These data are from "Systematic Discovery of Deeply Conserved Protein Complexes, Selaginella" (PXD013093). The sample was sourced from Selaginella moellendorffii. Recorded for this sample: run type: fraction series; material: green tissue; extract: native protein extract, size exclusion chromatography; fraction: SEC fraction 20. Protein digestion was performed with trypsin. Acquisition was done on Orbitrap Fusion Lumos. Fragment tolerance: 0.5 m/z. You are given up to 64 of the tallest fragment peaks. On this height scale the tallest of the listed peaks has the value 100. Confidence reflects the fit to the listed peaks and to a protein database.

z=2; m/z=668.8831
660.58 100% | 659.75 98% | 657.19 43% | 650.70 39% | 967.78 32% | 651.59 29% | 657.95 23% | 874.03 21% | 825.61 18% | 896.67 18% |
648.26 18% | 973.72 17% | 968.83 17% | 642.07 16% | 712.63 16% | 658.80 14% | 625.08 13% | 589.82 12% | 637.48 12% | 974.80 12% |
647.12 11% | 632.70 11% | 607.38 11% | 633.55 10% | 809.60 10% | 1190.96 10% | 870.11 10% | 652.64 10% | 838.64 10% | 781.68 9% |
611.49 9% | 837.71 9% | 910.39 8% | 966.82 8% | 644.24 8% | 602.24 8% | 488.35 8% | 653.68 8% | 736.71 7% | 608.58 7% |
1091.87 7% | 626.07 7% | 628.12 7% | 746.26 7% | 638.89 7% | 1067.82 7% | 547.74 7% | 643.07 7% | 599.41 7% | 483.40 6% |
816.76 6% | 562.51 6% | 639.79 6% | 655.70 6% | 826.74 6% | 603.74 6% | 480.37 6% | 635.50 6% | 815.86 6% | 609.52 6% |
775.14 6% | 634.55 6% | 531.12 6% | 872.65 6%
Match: VNGVAAIHSEIVK [confident, 99%]
Formula: C59H101N17O18
Monoisotopic mass: 1335.7510 Da
Error: +0.4 ppm
Bond coverage: 8 of 12
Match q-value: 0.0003
Protein: Alpha-1,4 glucan phosphorylase (PHS1, D8SZZ5)
Species: Selaginella moellendorffii
Order not fixed by the main ion series: V1-N2, G3-V4, H8-S9, E10-I11
Annotated peaks:
660.58 100% <?> | 659.75 98% <precursor-H2O++> | 657.19 43% <?> | 650.70 39% <?> | 967.78 32% <y9> | 651.59 29% <?> | 657.95 23% <?> | 874.03 21% <?> | 825.61 18% <y7> | 896.67 18% <y8> |
648.26 18% <?> | 973.72 17% <?> | 968.83 17% <y9 isotope> | 642.07 16% <?> | 712.63 16% <y6> | 658.80 14% <?> | 625.08 13% <?> | 589.82 12% <?> | 637.48 12% <?> | 974.80 12% <?> |
647.12 11% <?> | 632.70 11% <?> | 607.38 11% <b7-H2O> | 633.55 10% <?> | 809.60 10% <?> | 1190.96 10% <b12> | 870.11 10% <?> | 652.64 10% <?> | 838.64 10% <?> | 781.68 9% <?> |
611.49 9% <?> | 837.71 9% <?> | 910.39 8% <?> | 966.82 8% <?> | 644.24 8% <?> | 602.24 8% <?> | 488.35 8% <y4> | 653.68 8% <?> | 736.71 7% <?> | 608.58 7% <?> |
1091.87 7% <b11> | 626.07 7% <?> | 628.12 7% <?> | 746.26 7% <?> | 638.89 7% <?> | 1067.82 7% <?> | 547.74 7% <?> | 643.07 7% <?> | 599.41 7% <?> | 483.40 6% <?> |
816.76 6% <?> | 562.51 6% <y11++> | 639.79 6% <?> | 655.70 6% <?> | 826.74 6% <y7 isotope> | 603.74 6% <?> | 480.37 6% <?> | 635.50 6% <?> | 815.86 6% <?> | 609.52 6% <?> |
775.14 6% <?> | 634.55 6% <?> | 531.12 6% <?> | 872.65 6% <?>